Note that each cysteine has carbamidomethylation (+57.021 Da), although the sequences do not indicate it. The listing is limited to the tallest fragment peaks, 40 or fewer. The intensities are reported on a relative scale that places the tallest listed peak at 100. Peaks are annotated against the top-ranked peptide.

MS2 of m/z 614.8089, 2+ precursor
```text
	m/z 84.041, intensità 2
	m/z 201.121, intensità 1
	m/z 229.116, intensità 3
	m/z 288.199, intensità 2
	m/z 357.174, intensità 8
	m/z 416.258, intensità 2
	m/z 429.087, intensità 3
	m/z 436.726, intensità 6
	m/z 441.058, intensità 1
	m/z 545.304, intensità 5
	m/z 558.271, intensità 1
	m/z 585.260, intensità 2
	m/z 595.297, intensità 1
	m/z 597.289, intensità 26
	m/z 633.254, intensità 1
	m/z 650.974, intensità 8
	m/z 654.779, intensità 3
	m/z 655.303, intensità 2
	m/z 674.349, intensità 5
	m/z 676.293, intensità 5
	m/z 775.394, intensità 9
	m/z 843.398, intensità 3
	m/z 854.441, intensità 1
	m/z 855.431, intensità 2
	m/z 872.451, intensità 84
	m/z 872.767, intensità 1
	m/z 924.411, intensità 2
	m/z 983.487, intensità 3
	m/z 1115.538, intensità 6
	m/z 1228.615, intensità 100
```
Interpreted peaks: y2 288.199; y3 416.258; y4 545.304; y5 674.349; y6 775.394; y7 872.451; y7²⁺ 436.726; y9 1115.538; y9²⁺ 558.271; b2 229.116; b3 357.174; y7-H2O 854.441; y7-NH3 855.431; y8-NH3 983.487; b8-NH3 924.411; a2 201.121; parent 1228.615
Sequence: IDQPTEEQIR
Confidence: confident
Modifications: none
Formula: C51H85N15O20
Error: -5.1 ppm
Backbone bonds with an ion: 8 of 9
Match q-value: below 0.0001
Source protein: Adenosylhomocysteinase (ahcY, A0A1N5SY94)
Organism: Cuniculiplasma divulgatum
Observed mass: 1227.603 Da

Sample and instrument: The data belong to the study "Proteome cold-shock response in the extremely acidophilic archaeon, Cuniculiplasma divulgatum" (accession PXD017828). Source species: Cuniculiplasma divulgatum. Experimental condition: strain: S5 (JCM 30642T); material: cells; medium: modified DSMZ medium 88. enzyme=trypsin.